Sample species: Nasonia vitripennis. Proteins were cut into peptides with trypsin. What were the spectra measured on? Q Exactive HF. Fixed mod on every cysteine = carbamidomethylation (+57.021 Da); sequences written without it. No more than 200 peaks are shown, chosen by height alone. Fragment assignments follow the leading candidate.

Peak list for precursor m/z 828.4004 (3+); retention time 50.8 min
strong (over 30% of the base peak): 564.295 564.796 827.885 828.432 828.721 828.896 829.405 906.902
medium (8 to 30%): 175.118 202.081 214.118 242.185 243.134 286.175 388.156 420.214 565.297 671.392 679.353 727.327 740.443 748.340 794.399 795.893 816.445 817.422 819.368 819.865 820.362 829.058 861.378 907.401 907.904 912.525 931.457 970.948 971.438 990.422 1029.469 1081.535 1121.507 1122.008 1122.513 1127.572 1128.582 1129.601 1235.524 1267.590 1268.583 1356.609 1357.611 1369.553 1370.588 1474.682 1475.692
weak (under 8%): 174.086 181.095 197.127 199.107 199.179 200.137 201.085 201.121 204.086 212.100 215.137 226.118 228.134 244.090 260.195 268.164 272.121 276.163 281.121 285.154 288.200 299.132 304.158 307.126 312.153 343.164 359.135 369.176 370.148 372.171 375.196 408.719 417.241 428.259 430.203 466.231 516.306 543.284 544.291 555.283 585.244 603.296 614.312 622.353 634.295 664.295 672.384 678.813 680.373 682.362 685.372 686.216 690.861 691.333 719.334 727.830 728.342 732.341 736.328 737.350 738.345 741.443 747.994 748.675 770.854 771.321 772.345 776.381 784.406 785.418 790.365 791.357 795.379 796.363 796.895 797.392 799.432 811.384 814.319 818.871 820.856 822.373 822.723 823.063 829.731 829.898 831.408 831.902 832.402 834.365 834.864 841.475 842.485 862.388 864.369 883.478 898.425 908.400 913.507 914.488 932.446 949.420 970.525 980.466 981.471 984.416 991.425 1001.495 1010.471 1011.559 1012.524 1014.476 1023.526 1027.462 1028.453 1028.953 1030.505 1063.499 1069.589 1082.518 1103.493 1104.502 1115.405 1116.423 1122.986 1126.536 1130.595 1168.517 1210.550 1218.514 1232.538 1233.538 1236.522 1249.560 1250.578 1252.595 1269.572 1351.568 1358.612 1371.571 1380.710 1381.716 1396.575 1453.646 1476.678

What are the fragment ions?
175.118 → y1
242.185 → b2
304.158 → y2
312.153 → internal DPV
369.176 → internal GDPV
408.719 → y6++
417.241 → y3
428.259 → b3
430.203 → internal KWD
466.231 → y7++
516.306 → y4
543.284 → b4
544.291 → b4 iso1
555.283 → y9-H2O++
564.295 → y9++
564.796 → y9++ iso1
565.297 → y9++ iso2
671.392 → b5
678.813 → b12++
727.327 → b13++
727.830 → b13++ iso1
736.328 → y13++
816.445 → y6
822.723 → precursor-NH3+++
823.063 → precursor-NH3+++ iso1
834.365 → b15++
834.864 → b15++ iso1
906.902 → y16++
907.401 → y16++ iso1
907.904 → y16++ iso2
908.400 → y16++ iso3
931.457 → y7
970.948 → y17++
984.416 → b17++
1012.524 → b8
1028.453 → y18++
1028.953 → y18++ iso1
1030.505 → y8
1081.535 → b19-H2O++
1121.507 → y19++
1122.008 → y19++ iso1
1122.513 → y19++ iso2
1127.572 → y9
1128.582 → y9 iso1
1356.609 → b12
1357.611 → b12 iso1
1358.612 → b12 iso2
1453.646 → b13

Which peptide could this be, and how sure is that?
LKWDKPEDDGGDPVDHYVIER
Certainty: 99%

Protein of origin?
non-specific serine/threonine protein kinase (A0A7M7T6N7), residues 4363 to 4383; number of other genes with the same peptide: 9.